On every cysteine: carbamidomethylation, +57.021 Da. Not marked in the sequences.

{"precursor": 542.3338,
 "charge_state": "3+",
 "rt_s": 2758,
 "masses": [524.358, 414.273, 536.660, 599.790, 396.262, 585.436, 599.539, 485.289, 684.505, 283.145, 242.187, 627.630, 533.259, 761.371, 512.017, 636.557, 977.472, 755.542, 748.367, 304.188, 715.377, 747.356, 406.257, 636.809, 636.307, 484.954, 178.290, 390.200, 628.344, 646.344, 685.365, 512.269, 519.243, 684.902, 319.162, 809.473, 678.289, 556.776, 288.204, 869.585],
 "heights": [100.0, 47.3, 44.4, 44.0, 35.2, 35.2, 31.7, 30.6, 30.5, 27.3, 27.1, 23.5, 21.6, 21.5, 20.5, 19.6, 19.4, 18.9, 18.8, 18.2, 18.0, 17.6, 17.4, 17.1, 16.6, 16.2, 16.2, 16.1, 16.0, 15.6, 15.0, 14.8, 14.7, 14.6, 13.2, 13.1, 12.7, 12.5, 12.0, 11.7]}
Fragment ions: y5 585.436, y6 684.505, y7 755.542, y8 869.585, y12^2+ 684.902, y2-H2O 242.187, b9-NH3^2+ 512.269, precursor-NH3^3+ 536.660
Sequences that fit: {"KKPICENAVLLVIK": "90%"}
PTMs: only the fixed ones
Formula: C74H133N19O19S
Theoretical neutral mass: 1623.9746 Da
Explained intensity: 21%
Backbone bonds with an ion: 5 of 13
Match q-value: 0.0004
Species: Escherichia coli
Observed mass: 1623.980 Da

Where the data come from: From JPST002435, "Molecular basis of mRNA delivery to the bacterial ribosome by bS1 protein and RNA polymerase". The sample material stems from Escherichia coli. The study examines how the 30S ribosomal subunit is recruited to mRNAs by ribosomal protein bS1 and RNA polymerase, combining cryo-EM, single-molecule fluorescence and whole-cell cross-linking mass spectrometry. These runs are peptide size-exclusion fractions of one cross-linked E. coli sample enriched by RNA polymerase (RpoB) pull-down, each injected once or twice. Enzyme used for proteolysis: trypsin. Recorded with HCD fragmentation (instrument: Orbitrap Fusion Lumos).